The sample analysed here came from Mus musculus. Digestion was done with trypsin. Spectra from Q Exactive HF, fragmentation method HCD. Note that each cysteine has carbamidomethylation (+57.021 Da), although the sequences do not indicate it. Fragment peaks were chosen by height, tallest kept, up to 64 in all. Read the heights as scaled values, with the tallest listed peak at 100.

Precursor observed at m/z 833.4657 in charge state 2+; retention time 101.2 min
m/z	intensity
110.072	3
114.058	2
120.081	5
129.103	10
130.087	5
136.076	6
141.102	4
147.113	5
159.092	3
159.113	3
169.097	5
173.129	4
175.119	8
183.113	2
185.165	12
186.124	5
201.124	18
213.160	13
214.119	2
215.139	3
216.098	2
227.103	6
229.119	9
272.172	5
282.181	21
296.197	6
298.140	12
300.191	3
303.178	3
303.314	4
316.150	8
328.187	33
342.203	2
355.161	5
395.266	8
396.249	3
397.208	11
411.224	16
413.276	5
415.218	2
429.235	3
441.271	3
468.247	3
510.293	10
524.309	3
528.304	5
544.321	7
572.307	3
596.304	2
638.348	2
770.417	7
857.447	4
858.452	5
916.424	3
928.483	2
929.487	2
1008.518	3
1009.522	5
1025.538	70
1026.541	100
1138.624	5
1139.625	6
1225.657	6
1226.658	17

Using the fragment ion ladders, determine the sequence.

The precursor's neutral mass is 1664.917 Da, given m/z 833.4657 and charge 2+.

y fragments, read from the C-terminus, starting with one water and one proton (19.018):
y1 175.119: +156.101 = R
y2 303.178: +128.059 = Q
y4 544.321: +241.143 = possibly L/I + Q (order not shown)
y6 770.417: +226.096 = possibly E + P (order not shown)
y7 857.447: +87.030 = S
y8 928.483: +71.036 = A
y9 1025.538: +97.055 = P
y10 1138.624: +113.086 = L/I
y11 1225.657: +87.033 = S
Last y ion to MH+: 440.27 = an unassigned stretch

b series (read from the N-terminus; start 1.007, a proton):
b2 213.160: +212.153 = possibly L/I + V (order not shown)
b3 328.187: +115.027 = D
b4 441.271: +113.084 = L/I
b5 528.304: +87.033 = S

That gives [gap 212.153]DLSLPAS[gap 226.096][gap 241.143]QR; these steps do not settle the rest. I and L are not distinguished.

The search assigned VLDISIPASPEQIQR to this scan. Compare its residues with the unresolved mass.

VL accounts for the 212.153 gap (calc. 212.152).
PE accounts for the 226.096 gap (calc. 226.095).
QI accounts for the 241.143 gap (calc. 241.143).
Total: 1664.910 Da calculated, 1664.917 Da from the precursor.

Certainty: 99%
Labelled peaks: 175.119 y1+, 185.165 a2+, 213.160 b2+, 282.181 IPA internal, 298.140 DIS-H2O internal, 300.191 a3+, 303.178 y2+, 316.150 DIS internal, 328.187 b3+, 342.203 LDI internal, 355.161 PEQ internal, 413.276 a4+, 429.235 LDIS internal, 441.271 b4+, 468.247 PEQI internal, 510.293 b5-H2O+, 528.304 b5+, 544.321 y4+, 596.304 PEQIQ internal, 770.417 y6+, 857.447 y7+, 928.483 y8+, 929.487 y8+ M+1, 1008.518 y9-NH3+, 1025.538 y9+, 1138.624 y10+, 1139.625 y10+ M+1, 1225.657 y11+